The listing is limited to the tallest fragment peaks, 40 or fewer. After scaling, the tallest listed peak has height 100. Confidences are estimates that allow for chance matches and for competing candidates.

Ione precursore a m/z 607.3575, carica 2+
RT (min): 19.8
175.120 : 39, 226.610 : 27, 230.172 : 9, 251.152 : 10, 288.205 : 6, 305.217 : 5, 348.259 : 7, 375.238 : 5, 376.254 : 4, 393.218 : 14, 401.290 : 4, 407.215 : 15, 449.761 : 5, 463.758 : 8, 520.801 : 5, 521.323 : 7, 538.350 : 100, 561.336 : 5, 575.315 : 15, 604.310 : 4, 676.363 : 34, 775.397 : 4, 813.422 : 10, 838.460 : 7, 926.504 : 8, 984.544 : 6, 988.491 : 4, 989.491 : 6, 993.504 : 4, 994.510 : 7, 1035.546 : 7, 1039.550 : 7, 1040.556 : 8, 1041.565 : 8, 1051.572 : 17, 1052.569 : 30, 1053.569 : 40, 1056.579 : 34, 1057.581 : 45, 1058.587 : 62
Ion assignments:
* 175.120 = y1
* 288.205 = y2
* 305.217 = tag ion
* 348.259 = a1
* 376.254 = b1
* 401.290 = y3
* 407.215 = b5++
* 463.758 = b6++
* 521.323 = y4-NH3
* 538.350 = y4
* 561.336 = b3
* 676.363 = b4
* 813.422 = b5
* 838.460 = y7
* 926.504 = b6
Peptide call: [TMTpro]-AGQDHLLR [99%]
Mods: a TMTpro tag on the N-terminus | Molecular formula: C46[13C]7H89N15[15N]2O15 | Error: +8.6 ppm | Backbone bonds with an ion: 6 of 7 | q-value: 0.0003 | From protein: UDP-N-acetylhexosamine pyrophosphorylase-like protein 1 (Uap1l1, Q3TW96) | Protein's organism: Mus musculus | Stretches of unproven order: G2-Q3

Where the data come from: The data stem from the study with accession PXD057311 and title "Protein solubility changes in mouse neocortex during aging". The biological source of the sample is Mus musculus. The sample: run type: fraction series; material: neocortex; fraction: basic pH fraction 54. The protease used was trypsin. These are HCD spectra acquired on Orbitrap Exploris 480.